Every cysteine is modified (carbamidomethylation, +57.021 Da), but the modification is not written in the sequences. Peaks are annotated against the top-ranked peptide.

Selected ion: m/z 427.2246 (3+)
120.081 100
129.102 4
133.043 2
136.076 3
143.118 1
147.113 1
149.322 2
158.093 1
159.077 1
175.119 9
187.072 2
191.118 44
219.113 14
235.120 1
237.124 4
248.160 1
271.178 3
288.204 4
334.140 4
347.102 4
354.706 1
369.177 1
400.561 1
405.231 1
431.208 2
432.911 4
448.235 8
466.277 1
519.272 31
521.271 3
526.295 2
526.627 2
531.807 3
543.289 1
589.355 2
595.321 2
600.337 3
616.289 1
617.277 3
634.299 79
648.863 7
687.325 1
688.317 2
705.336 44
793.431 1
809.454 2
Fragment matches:
| m/z | ion |
|---|---|
| 175.119 | y(1) |
| 466.277 | y(3) |
| 595.321 | y(4) |
| 354.706 | y(5)++ |
| 809.454 | y(6) |
| 405.231 | y(6)++ |
| 158.093 | y(1)-NH3 |
| 136.076 | imm Y |
Proposed peptide: NENLTLEYKR [probable, 90%]
Modifications: none
Elemental formula: C55H90N16O19
Calculated monoisotopic mass: 1278.6568 Da
Mass error: -3.8 ppm
Backbone bonds with an ion: 5 of 9
Order not shown by the fragments: N1-L4, Y8-K9
Probably mixed in: FADACLR, 2+, precursor 426.71. Ions: b(2) 219.113, y(2) 288.204, b(3) 334.140, y(3) 448.235, y(4) 519.272, y(5) 634.299, y(6) 705.336

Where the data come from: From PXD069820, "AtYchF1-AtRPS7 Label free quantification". Sampled organism(s): Arabidopsis thaliana. Sample conditions: material: whole seedlings; time: 11 days old. Cleavage enzyme: trypsin. The instrument was Orbitrap Fusion Lumos, and the fragmentation method was HCD.